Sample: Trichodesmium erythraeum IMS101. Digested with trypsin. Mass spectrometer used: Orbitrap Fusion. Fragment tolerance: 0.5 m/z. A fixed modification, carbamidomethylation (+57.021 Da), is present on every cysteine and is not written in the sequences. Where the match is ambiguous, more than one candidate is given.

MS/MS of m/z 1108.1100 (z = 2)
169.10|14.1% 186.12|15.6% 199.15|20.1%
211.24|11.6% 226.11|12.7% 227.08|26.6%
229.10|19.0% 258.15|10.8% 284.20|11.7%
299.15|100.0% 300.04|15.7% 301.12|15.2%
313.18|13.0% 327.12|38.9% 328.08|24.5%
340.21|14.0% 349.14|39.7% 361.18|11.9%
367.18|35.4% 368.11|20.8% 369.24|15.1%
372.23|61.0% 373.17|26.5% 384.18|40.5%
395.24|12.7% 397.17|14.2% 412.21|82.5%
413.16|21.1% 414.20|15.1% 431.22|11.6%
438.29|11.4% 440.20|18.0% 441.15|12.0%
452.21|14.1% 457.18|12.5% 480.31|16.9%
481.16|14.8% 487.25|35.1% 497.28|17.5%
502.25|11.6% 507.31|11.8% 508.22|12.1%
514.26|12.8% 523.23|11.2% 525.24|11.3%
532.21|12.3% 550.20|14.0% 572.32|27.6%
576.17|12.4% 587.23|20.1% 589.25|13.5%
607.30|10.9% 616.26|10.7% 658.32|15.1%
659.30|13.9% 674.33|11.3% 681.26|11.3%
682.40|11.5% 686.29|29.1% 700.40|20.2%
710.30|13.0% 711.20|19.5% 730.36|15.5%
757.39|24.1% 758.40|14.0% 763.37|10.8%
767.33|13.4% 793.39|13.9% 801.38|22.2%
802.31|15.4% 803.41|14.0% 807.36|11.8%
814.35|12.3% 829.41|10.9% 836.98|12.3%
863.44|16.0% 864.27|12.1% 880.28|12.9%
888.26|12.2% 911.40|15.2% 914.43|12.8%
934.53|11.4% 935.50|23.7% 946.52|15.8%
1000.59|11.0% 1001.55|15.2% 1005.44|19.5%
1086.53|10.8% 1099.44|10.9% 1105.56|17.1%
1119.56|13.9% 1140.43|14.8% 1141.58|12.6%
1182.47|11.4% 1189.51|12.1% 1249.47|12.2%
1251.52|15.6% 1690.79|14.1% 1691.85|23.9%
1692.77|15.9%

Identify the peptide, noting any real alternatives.
IGQLLPGGDIFVAAYQSLPGAK
Estimated probability: 0.99

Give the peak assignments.
299.15 is b3 | 412.21 is b4 | 372.23 is y4 | 384.18 is a4 | 572.32 is y6 | 413.16 is b4+i | 700.40 is y7 | 1005.44 is y10 | 497.28 is a5 | 863.44 is y8 | 946.52 is b10-H2O | 1251.52 is y12 | 1690.79 is y17 | 395.24 is b4-NH3 | 508.22 is b5-NH3 | 507.31 is b5-H2O | 682.40 is y7-H2O | 934.53 is y9 | 525.24 is b5 | 1086.53 is y11-H2O | 258.15 is y3-NH3

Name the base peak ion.
m/z 299.15: b3, the first 3 residues (IGQ), charge 1+.